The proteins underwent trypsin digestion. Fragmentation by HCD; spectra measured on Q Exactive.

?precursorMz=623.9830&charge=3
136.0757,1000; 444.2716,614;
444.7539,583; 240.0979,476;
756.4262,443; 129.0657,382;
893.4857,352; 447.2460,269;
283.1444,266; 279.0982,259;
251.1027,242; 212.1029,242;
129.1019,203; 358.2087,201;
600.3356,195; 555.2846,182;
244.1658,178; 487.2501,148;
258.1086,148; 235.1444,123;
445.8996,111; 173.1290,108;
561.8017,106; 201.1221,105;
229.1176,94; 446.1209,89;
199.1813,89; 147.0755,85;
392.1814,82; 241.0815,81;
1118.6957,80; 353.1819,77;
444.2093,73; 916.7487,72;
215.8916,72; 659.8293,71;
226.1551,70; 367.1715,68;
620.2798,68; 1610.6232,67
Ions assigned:
- 244.1658: y2 +PK
- 358.2087: y4 +GG
- 487.2501: y5 +E
- 600.3356: y6 +I
- 756.4262: y8 +GV
- 893.4857: y9 +H
- 447.2460: y9++
- 561.8017: y11++ +TQ
- 258.1086: b2 +EQ
- 129.1019: y1-H2O
- 226.1551: y2-H2O
- 240.0979: b2-H2O
- 241.0815: b2-NH3
- 353.1819: b3-H2O
- 173.1290: VT-CO internal
- 201.1221: VT internal
- 212.1029: GGP internal
- 229.1176: ID internal
- 251.1027: DY-CO internal
- 279.0982: DY internal
- 367.1715: TQH internal
- 392.1814: IDY internal
- 136.0757: imm. Y
Best match: EQIDYVTQHGVIEGGPK
Certainty: secure
Modified residues: none | Molecular formula: C82H128N22O28 | Error: +0.2 ppm | Intensity explained: 63% | Cleavages seen: 8 of 16 | Precursor neutral mass: 1868.927 Da